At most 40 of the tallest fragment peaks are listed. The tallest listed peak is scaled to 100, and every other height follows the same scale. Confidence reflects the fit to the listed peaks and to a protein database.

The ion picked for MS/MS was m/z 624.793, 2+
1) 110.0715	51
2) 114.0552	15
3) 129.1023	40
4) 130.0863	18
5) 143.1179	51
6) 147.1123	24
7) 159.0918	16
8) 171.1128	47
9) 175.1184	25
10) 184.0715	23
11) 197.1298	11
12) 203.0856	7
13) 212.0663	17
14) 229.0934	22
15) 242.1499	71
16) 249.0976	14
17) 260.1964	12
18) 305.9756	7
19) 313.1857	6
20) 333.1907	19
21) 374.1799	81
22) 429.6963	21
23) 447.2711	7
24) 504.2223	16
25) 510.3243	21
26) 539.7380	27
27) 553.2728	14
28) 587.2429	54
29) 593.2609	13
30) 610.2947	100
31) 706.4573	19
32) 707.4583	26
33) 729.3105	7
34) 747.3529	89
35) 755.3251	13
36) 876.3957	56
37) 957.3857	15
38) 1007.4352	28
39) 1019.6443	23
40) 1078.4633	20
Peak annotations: {"610.2947": "y6", "747.3529": "y7", "374.1799": "y7^2", "242.1499": "b3", "876.3957": "y8", "110.0715": "Imm-H", "143.1179": "a2", "171.1128": "b2", "1007.4352": "y9", "539.7380": "y10^2", "175.1184": "y1", "429.6963": "y8-H2O^2", "1078.4633": "y10", "504.2223": "y9^2", "553.2728": "y5", "203.0856": "internal AM"}
Ranking:
  GLAMEHGGSYAR | 99%
Modifications: none
Formula: C52H81N17O17S
Monoisotopic mass: 1247.5717 Da
Intensity explained: 62%
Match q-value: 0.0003
Source protein: Plasmalemma vesicle-associated protein (PLVAP, Q9BX97)
Neutral mass: 1247.571 Da

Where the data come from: Organism: Homo sapiens. Sample conditions: run type: fraction series; material: kidney cortex biopsy, pooled; fraction: gel slice 12. Protease used: trypsin. Measured on Q Exactive HF.